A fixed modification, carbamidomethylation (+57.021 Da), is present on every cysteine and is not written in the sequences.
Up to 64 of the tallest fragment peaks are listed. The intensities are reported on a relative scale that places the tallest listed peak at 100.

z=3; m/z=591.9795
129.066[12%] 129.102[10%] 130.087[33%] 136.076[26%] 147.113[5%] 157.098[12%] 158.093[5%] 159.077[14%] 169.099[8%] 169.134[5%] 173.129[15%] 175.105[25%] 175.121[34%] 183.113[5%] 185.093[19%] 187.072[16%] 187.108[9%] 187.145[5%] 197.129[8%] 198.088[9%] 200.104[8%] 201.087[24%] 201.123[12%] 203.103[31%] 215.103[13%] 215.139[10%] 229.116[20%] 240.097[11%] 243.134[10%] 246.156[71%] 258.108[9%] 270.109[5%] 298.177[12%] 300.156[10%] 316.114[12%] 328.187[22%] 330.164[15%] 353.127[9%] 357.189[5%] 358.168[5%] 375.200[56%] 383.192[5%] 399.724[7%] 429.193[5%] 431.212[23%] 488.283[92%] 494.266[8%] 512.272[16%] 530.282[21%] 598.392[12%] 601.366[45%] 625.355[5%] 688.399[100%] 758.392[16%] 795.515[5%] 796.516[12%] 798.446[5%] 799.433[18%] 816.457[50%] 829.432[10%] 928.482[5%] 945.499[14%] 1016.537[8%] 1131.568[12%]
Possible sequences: {"TTLDVLDAEQSLLEAR": "99%"}
Formula: C75H128N20O29 | Theoretical neutral mass: 1772.9156 Da | Precursor error: +0.6 ppm | Backbone bonds with an ion: 13 of 15 | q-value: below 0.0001 | Organism: Paracoccus denitrificans | Measured neutral mass: 1772.917 Da | Order taken from the database: L3-D4
Annotated peaks: 175.12 is y1, 246.16 is y2, 375.20 is y3, 488.28 is y4, 601.37 is y5, 688.40 is y6, 816.46 is y7, 945.50 is y8, 1016.54 is y9, 1131.57 is y10, 203.10 is b2, 431.21 is b4, 530.28 is b5, 758.39 is b7, 829.43 is b8, 158.09 is y1-NH3, 357.19 is y3-H2O, 358.17 is y3-NH3, 798.45 is y7-H2O, 799.43 is y7-NH3, 399.72 is y7-H2O++, 928.48 is y8-NH3, 185.09 is b2-H2O, 298.18 is b3-H2O, 512.27 is b5-H2O, 625.36 is b6-H2O, 175.11 is a2, 159.08 is internal DA-CO, 173.13 is internal SL-CO, 183.11 is internal SL-H2O, 187.07 is internal DA, 187.11 is internal DV-CO, 187.15 is internal TL-CO, 197.13 is internal TL-H2O, 201.09 is internal AE, 201.12 is internal SL, 215.10 is internal DV, 215.14 is internal TL, 240.10 is internal EQ-H2O, 243.13 is internal LE, 258.11 is internal EQ, 300.16 is internal LDA, 316.11 is internal DAE, 328.19 is internal LDV, 330.16 is internal TLD

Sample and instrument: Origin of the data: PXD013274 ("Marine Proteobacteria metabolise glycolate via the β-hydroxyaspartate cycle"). organism=Paracoccus denitrificans PD1222. Experimental condition: strain: PD1222; material: cells; time: mid-exponential phase; extract: SDS lysate, tryptic peptides (SP3). The sample was digested using trypsin. The instrument in this experiment was Q Exactive.